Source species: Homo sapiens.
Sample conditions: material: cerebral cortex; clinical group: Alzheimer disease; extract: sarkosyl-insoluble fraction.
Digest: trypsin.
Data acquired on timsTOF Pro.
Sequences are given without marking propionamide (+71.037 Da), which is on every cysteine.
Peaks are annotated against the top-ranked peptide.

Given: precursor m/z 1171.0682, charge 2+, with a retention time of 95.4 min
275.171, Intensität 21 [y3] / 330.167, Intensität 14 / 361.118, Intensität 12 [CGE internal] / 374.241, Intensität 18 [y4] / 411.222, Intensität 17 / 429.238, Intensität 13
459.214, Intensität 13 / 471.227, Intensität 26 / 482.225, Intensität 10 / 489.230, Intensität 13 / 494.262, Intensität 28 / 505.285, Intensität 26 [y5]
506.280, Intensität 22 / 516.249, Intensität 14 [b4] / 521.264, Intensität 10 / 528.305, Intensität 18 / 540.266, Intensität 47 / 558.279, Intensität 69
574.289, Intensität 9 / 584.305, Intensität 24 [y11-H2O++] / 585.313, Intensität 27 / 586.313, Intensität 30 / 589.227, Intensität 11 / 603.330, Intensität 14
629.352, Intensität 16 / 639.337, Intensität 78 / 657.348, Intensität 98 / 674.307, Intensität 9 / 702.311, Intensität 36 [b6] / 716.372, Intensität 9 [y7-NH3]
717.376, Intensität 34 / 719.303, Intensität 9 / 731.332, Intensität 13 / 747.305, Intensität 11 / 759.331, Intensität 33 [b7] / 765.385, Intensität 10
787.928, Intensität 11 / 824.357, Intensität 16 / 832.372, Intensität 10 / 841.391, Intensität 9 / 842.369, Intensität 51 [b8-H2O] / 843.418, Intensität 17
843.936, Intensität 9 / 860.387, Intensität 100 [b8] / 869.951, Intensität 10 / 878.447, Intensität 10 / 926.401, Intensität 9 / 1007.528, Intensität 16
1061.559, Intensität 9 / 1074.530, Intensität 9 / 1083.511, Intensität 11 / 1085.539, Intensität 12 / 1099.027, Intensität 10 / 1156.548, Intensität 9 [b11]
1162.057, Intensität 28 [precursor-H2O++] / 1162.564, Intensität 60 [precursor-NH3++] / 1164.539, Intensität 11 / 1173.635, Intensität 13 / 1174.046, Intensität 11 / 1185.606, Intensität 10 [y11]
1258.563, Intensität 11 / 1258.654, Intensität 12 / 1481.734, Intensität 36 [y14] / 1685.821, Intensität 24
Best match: LDICGEGTPQATGFFEVMVAGK - 90%
Mods: only the fixed ones | Chemical formula: C103H161N25O33S2 | Explained intensity: 35% | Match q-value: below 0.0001 | Taxon: Homo sapiens | Observed mass: 2340.122 Da | Residues the ladder does not order: L1-C4, G5-E6, P9-A11, T12-V17, A20-K22
Further peaks fit a co-eluting peptide: ETVVEVPQVTWEDIGGLEDVK, 2+, precursor 1171.59. Ions: 330.167 b3 | 429.238 b4 | 558.279 b5 | 657.348 b6 | 717.376 y7 | 1074.530 y10